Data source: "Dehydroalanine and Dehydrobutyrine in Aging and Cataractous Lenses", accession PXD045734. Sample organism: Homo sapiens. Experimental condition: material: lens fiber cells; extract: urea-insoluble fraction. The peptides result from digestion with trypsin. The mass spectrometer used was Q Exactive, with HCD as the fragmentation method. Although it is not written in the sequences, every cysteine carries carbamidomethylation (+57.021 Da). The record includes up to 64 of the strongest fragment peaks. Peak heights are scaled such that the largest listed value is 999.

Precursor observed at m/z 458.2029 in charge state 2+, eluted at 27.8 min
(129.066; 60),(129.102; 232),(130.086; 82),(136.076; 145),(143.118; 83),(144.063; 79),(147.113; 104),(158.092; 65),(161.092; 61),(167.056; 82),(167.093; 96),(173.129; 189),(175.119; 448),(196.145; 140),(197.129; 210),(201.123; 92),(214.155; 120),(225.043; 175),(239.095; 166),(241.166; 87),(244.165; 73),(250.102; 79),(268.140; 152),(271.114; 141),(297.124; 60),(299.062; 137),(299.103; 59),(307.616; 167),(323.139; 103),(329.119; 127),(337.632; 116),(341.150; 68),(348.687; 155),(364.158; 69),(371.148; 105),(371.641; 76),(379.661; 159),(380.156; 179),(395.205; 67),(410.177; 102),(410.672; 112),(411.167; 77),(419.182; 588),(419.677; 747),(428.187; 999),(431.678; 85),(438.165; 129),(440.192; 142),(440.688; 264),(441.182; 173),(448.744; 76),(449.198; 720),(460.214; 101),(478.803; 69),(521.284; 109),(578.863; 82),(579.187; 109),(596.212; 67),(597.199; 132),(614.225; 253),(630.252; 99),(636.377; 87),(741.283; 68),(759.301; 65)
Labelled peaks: -
Shortlist: no reliable match
Neutral mass: 914.391 Da